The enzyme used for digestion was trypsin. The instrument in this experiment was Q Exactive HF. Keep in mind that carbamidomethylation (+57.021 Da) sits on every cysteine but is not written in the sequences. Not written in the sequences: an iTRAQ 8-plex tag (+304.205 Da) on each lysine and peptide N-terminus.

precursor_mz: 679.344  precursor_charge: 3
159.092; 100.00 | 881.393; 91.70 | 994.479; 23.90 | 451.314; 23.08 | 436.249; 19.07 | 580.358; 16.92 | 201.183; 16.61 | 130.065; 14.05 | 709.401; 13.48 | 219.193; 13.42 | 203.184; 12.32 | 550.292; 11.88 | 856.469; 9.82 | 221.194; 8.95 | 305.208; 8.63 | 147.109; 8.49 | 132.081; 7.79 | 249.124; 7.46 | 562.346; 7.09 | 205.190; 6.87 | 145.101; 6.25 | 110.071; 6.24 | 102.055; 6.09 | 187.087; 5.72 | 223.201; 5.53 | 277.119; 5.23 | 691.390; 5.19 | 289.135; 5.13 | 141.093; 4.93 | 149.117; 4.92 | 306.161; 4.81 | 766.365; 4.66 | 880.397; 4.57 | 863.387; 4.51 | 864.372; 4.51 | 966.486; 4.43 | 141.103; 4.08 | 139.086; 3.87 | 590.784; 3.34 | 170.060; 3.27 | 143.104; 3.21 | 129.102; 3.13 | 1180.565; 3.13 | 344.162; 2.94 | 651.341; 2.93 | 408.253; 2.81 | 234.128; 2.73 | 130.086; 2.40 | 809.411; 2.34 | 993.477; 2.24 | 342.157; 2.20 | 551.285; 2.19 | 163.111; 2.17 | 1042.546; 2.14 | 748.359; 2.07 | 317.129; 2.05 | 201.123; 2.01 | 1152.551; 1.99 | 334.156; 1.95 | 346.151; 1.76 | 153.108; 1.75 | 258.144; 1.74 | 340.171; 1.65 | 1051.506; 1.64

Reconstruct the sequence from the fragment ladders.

The precursor ion at m/z 679.344 carries charge 3+, so its neutral mass is 2035.010 Da.

Stepping through the y ions from the C-terminus, beginning from water plus a proton (19.018):
y1 451.314: +432.296 = K(+304.21)
y2 580.358: +129.044 = E
y3 709.401: +129.043 = E
y4 856.469: +147.068 = F
y5 1042.546: +186.077 = W
The whole peptide (MH+) lies 993.47 above the last y ion, matching an unread stretch

b series, N-terminal residue first, counted from a proton (1.007):
b1 436.249: +435.242 = M with the terminal +304.21
b2 550.292: +114.043 = N
b4 766.365: +216.073 = a gap that may be D + T, or E + S (this step gives no order)
b5 881.393: +115.028 = D
b6 994.479: +113.086 = L/I
b7 1180.565: +186.086 = W

What the steps support is MN[216.073 Da]DLWFEEK; they leave the rest open. Mass does not tell L from I, so L stands for either.

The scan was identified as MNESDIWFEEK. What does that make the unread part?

216.073 = ES (calculated 216.075)
Whole peptide: calculated 2035.018 Da, measured 2035.010.

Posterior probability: 0.99
Peak labels: 159.092 immonium W, 881.393 b5, 994.479 b6, 451.314 y1, 436.249 b1, 580.358 y2, 709.401 y3, 550.292 b2, 856.469 y4, 249.124 internal-FE-28, 562.346 y2-18, 102.055 immonium E, 277.119 internal-FE, 691.390 y3-18, 306.161 internal-WF-28, 766.365 b4, 863.387 b5-18, 864.372 b5-17, 966.486 a6, 1180.565 b7, 651.341 a3, 408.253 a1, 1042.546 y5, 748.359 b4-18, 334.156 internal-WF